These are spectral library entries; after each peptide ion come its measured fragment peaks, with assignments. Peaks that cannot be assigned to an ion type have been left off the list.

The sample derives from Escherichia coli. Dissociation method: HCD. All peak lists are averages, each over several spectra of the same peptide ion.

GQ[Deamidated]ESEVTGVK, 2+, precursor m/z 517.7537
72.081, 15 Imm-V / 84.045, 22 Imm-E-H2O
84.081, 18 Imm-K-NH3 / 102.055, 41 Imm-E
129.102, 24 y1-H2O+ / 130.086, 17 y1-NH3+
147.113, 34 y1+ / 159.076, 100 a2+
169.061, 5 b2-H2O+ / 170.044, 5 b2-NH3+
187.071, 89 b2+ / 201.123, 3 int. VT
241.082, 5 int. Q[Deamidated]E-H2O / 246.181, 3 y2+
259.092, 3 int. Q[Deamidated]E / 298.103, 3 b3-H2O+
303.202, 17 y3+ / 316.114, 4 b3+
404.250, 28 y4+ / 503.318, 17 y5+
632.360, 9 y6+ / 719.392, 23 y7+
830.423, 5 y8-H2O+ / 848.435, 19 y8+
How sure: confident, 99%

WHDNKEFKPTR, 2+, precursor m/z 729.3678
110.072, 11 Imm-H / 159.092, 16 Imm-W
175.119, 18 y1+ / 253.093, 10 int. HD
296.150, 11 a2+ / 324.145, 84 b2+
356.193, 3 y3-NH3+ / 373.219, 36 y3+
439.172, 21 b3+ / 501.314, 11 y4+
510.285, 3 y8++ / 553.215, 6 b4+
567.798, 11 y9++ / 627.323, 6 y10-H2O++
627.816, 12 y10-NH3++ / 636.328, 100 y10++
648.383, 23 y5+ / 664.282, 4 b5-NH3+
681.309, 6 b5+ / 720.362, 15 precursor-H2O++
720.854, 98 precursor-NH3++ / 777.424, 26 y6+
792.341, 6 b6-H2O+ / 810.351, 5 b6+
905.520, 12 y7+ / 957.420, 6 b7+
1002.534, 4 y8-NH3+ / 1019.562, 34 y8+
1085.514, 9 b8+ / 1117.564, 10 y9-NH3+
1134.589, 94 y9+ / 1271.645, 5 y10+
How sure: confident, 99%

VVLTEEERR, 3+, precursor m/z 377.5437
84.045, 22 Imm-E-H2O / 86.097, 100 Imm-L/I
102.055, 16 Imm-E / 112.087, 10 Imm-R-NH3
157.109, 7 y1-H2O+ / 158.093, 4 y1-NH3+
166.114, 6 y2++ / 171.149, 85 a2+
175.119, 38 y1+ / 185.165, 13 int. VL-CO
187.144, 11 int. LT-CO / 197.129, 5 int. LT-H2O
199.144, 19 b2+ / 203.103, 5 int. TE-CO
213.160, 5 int. VL / 215.139, 7 int. LT
230.635, 6 y3++ / 231.098, 5 int. TE
259.093, 2 int. EE / 295.156, 5 y4++
313.210, 2 y2-H2O+ / 331.219, 11 y2+
359.678, 4 y5++ / 360.139, 3 int. TEE
410.201, 20 y6++ / 457.739, 5 y7-H2O++
460.263, 3 y3+ / 466.743, 78 y7++
516.278, 29 y8++ / 572.279, 6 y4-NH3+
701.321, 10 y5-NH3+ / 718.349, 4 y5+
802.369, 13 y6-NH3+ / 819.397, 5 y6+
How sure: confident, 99%

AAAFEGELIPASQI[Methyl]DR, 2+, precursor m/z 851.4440
101.071, 8 Imm-Q / 102.055, 8 Imm-E
115.087, 9 a2+ / 120.081, 54 Imm-F
143.082, 30 b2+ / 169.097, 17 int. PA
175.119, 61 y1+ / 183.150, 6 int. IP-CO
191.118, 15 int. AF-CO / 211.145, 5 int. IP
214.119, 42 b3+ / 216.098, 8 int. SQ
219.113, 14 int. AF / 249.122, 7 int. FE-CO
256.130, 5 int. PAS / 277.118, 15 int. FE
290.148, 7 y2+ / 300.157, 12 int. GEL
316.113, 9 int. EGE / 334.138, 6 int. FEG
348.154, 7 int. AFE / 384.190, 10 int. PASQ
626.309, 6 int. PASQI[Methyl]D / 676.298, 6 b7+
783.399, 12 y7-NH3+ / 800.426, 100 y7+
913.511, 22 y8+ / 1026.594, 22 y9+
1155.647, 7 y10+ / 1212.658, 30 y11+
1341.701, 14 y12+
How sure: confident, 99%